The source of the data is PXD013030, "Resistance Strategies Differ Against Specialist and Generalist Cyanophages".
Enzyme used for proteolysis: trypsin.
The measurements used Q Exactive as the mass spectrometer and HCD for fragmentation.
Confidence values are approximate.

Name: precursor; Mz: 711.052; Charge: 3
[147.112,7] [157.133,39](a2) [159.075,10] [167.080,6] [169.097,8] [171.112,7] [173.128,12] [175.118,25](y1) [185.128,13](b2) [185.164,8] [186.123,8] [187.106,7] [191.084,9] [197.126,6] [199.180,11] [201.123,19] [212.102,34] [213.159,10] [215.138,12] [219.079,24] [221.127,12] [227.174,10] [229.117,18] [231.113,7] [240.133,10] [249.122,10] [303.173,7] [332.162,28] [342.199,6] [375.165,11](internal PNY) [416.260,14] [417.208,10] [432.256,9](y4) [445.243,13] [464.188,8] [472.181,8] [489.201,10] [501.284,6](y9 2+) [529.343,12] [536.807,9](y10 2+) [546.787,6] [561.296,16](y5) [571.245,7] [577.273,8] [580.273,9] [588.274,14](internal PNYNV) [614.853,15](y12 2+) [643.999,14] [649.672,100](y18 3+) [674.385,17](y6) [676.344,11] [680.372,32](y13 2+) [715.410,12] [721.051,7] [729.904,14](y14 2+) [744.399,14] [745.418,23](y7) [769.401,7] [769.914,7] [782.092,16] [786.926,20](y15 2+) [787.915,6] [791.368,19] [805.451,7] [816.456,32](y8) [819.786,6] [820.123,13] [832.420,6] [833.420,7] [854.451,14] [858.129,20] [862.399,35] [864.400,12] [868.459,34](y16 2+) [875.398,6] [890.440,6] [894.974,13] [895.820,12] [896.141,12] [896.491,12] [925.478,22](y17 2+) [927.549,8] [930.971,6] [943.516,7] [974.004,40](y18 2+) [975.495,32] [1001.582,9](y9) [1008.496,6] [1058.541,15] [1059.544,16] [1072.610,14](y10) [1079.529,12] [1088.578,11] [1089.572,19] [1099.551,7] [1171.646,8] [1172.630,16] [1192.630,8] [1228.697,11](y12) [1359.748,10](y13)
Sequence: AIPNYNVMGVAK[Carbamidomethyl]AALEASVR - strong, 90%
PTMs: carbamidomethylation on K12
Matched intensity: 38%
Bond coverage: 15 of 19
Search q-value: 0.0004
Neutral mass: 2130.134 Da